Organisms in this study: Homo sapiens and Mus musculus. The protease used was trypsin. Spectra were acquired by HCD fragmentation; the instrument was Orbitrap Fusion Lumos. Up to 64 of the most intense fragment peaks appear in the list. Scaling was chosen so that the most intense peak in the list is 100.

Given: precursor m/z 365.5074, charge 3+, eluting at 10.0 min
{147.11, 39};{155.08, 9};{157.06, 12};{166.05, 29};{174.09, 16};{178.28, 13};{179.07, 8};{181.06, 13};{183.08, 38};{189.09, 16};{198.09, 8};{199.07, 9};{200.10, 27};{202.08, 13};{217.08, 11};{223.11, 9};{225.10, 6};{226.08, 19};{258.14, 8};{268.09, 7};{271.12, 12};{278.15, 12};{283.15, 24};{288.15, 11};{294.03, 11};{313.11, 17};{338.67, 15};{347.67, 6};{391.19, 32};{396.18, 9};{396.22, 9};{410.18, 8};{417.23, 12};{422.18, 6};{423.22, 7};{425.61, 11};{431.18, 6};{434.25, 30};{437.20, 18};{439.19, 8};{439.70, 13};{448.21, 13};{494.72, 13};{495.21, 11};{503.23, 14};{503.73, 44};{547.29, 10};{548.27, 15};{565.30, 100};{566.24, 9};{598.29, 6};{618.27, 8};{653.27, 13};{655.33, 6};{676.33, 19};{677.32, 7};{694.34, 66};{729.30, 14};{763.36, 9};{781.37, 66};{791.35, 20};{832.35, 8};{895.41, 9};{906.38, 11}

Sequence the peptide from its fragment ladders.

Precursor record: m/z 365.5074 | charge 3+ | neutral mass 1093.500 Da.

Beginning at water plus a proton (19.018), read the y ions from the C-terminus:
y1 147.11: +128.09 = K
y2 278.15: +131.04 = M
y3 434.25: +156.10 = R
y4 565.30: +131.05 = M
y5 694.34: +129.04 = E
y6 781.37: +87.03 = S
y7 895.41: +114.04 = N
From the end of the y ladder to the whole peptide (MH+): 199.10 = a gap consistent with A + Q

Combined: [199.10]NSEMRMK. These steps give only the mass of each gap.

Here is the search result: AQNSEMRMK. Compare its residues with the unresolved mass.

199.10 = AQ (calculated 199.096)
Its calculated mass is 1093.501 Da, and the precursor gives 1093.500.

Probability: 99%
Assigned peaks:
m/z 147.11: y1
m/z 174.09: NS-CO internal
m/z 183.08: b2-NH3
m/z 189.09: SE-CO internal
m/z 199.07: SE-H2O internal
m/z 200.10: b2
m/z 202.08: NS internal
m/z 217.08: SE internal
m/z 278.15: y2
m/z 283.15: y4^2
m/z 288.15: MR internal
m/z 338.67: y5-H2O^2
m/z 347.67: y5^2
m/z 391.19: y6^2
m/z 417.23: y3-NH3
m/z 434.25: y3
m/z 439.70: y7-NH3^2
m/z 448.21: y7^2
m/z 503.23: y8-H2O^2
m/z 503.73: y8-NH3^2
m/z 547.29: y4-H2O
m/z 548.27: y4-NH3
m/z 565.30: y4
m/z 676.33: y5-H2O
m/z 677.32: y5-NH3
m/z 694.34: y5
m/z 763.36: y6-H2O
m/z 781.37: y6
m/z 895.41: y7